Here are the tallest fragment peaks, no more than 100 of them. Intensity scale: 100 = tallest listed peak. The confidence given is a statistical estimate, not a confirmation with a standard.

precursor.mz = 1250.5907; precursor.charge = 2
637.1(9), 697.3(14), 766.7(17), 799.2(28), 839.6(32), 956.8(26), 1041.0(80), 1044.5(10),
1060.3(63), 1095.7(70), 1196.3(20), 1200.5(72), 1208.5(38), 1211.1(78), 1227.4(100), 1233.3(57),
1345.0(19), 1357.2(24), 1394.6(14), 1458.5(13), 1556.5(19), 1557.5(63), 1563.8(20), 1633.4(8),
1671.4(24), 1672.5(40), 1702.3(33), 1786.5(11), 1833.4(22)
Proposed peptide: SLADDLTIDPDGNIYVTDTYNGK (strong, 90%)
Molecular formula: C108H166N26O42
Matched intensity: 13%
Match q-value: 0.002
From protein: SMP-30/Gluconolactonase/LRE-like region domain-containing protein (KP509_22G062100, A0A8T2S8X6)
Species: Ceratopteris richardii
Precursor neutral mass: 2499.167 Da
Stretches of unproven order: S1-I8, P10-I14, Y15-T17, D18-K23
Fragment assignments: 697.3 is y6; 1060.3 is y9; 1556.5 is y14; 1671.4 is y15; 1786.5 is b17-NH3

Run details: Species sampled: Ceratopteris richardii. Conditions of this sample: run type: fraction series; material: frond extract; extract: native extract, size exclusion chromatography. Protein digestion was performed with trypsin. Acquired on Orbitrap Fusion. Low-resolution MS/MS; allow 0.5 m/z on fragment masses.